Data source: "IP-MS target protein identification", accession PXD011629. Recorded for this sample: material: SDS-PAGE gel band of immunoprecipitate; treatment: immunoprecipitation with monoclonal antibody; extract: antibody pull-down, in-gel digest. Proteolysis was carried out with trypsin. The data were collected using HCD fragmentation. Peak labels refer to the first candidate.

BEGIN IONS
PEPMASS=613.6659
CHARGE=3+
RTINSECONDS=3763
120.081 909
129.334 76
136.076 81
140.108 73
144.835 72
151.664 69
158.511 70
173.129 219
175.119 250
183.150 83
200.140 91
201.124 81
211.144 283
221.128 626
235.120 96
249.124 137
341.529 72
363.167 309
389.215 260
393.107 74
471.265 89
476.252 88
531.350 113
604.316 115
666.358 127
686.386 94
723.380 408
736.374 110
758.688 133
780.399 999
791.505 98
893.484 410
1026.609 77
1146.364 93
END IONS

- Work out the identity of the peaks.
  y1 +R 175.119, y6 666.358, y7 +G 723.380, y8 +G 780.399, y9 +L 893.484, b2 +TF 249.124, b3 +N 363.167, b4 +L 476.252, b6 +PL 686.386, a2 221.128, int LP-CO 183.150, int LP 211.144, int PLLM(+15.99) 471.265, F immonium 120.081, Y immonium 136.076

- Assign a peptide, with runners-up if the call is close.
  TFNLPLLM(+15.99)LGGGGYTIR - 99%

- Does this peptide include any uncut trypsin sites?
  No, none.

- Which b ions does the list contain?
  b2, b3, b4 and b6.

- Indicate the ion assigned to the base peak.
  You are looking at y8 at m/z 780.399, which corresponds to the last 8 residues (GGGGYTIR), charge 1+.